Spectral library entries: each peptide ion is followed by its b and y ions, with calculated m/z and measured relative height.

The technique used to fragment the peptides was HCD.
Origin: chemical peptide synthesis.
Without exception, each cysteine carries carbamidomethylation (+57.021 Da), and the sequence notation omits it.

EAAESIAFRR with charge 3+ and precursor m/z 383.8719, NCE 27
175.119 7 y1
201.087 11 b2
239.648 1 y3^2+
275.166 8 y4^2+
331.708 9 y5^2+
375.224 100 y6^2+
439.746 78 y7^2+
475.264 96 y8^2+
478.288 1 y3
510.783 14 y9^2+
549.326 4 y4

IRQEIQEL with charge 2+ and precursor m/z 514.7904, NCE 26
132.102 32 y1
261.145 12 y2
264.150 4 b4^2+
270.192 3 b2
320.692 13 b5^2+
384.722 10 b6^2+
389.203 7 y3
398.251 14 b3
449.243 14 b7^2+
458.248 6 y7^2+
527.294 48 b4
640.378 86 b5
768.436 100 b6
897.479 47 b7
915.489 9 y7

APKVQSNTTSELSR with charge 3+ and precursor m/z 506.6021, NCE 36
169.097 8 b2
175.119 13 y1
262.151 16 y2
297.192 5 b3
375.235 36 y3
396.261 9 b4
397.206 3 y7^2+
504.278 29 y4
524.319 6 b5
591.310 100 y5
611.351 6 b6
675.355 5 y12^2+
692.357 43 y6
723.881 1 y13^2+
725.394 8 b7
793.405 15 y7
826.442 3 b8
907.448 3 y8
994.480 3 y9
1122.539 1 y10
1221.607 1 y11

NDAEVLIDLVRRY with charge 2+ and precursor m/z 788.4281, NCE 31
182.081 3 y1
230.077 11 b2
301.114 11 b3
338.182 4 y2
411.235 2 y6^2+
430.157 20 b4
467.777 1 y7^2+
524.319 4 y8^2+
529.225 14 b5
573.853 15 y9^2+
638.375 2 y10^2+
642.309 8 b6
673.893 100 y11^2+
697.891 12 b12^2+
706.436 33 y5
731.407 3 y12^2+
755.393 3 b7
821.463 4 y6
870.420 4 b8
934.547 2 y7
1047.631 2 y8
1146.699 1 y9
1238.674 2 b11
1275.742 8 y10

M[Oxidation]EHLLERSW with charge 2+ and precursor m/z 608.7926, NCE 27
205.097 5 y1
277.085 7 b2
292.129 5 y2
414.144 27 b3
448.230 13 y3
463.232 17 b7^2+
470.754 100 y7^2+
506.748 13 b8^2+
527.228 17 b4
535.275 5 y8^2+
640.312 9 b5
690.357 66 y5
769.355 6 b6
803.441 51 y6
925.456 2 b7
940.500 24 y7
1012.488 1 b8
1069.542 4 y8